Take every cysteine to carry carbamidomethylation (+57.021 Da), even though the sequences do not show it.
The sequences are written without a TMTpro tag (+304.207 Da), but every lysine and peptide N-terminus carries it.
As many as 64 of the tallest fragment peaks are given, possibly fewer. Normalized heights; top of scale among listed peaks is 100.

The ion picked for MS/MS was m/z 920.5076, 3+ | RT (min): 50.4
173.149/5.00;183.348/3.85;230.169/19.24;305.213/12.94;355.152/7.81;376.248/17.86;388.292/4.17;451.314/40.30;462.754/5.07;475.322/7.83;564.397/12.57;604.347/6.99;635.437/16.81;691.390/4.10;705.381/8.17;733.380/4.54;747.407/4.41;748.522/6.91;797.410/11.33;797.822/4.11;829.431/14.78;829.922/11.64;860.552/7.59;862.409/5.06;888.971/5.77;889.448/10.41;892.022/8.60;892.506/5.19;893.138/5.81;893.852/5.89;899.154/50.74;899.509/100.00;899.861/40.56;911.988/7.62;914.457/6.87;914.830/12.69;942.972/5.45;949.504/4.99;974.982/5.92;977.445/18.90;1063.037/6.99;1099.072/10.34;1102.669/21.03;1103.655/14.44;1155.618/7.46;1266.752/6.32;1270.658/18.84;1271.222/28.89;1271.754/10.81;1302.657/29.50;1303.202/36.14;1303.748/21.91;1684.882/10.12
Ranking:
1) AVEEEDKM(ox)TPEQLAIK	0.99
Theoretical neutral mass: 2758.5244 Da; Error: -8.5 ppm; Bond coverage: 10 of 15; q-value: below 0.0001; Order taken from the database: E4-D6, M8-T9, P10-Q12
Peak annotations: 451.314 -> y1; 564.397 -> y2; 635.437 -> y3; 748.522 -> y4; 1102.669 -> y7; 892.022 -> y10++; 376.248 -> b1; 475.322 -> b2; 604.347 -> b3; 705.381 -> b7++; 829.431 -> b9++; 1063.037 -> b13++; 914.830 -> p-NH3+++; 305.213 -> whole tag

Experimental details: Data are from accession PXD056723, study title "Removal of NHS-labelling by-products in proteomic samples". Species listed for the study: Homo sapiens and Bos taurus. Conditions of this sample: strain: Expi293; material: cell line tryptic peptides; treatment: Tris quench. The proteins underwent trypsin digestion. Peptides were fragmented with HCD and the spectra were recorded on Orbitrap Ascend.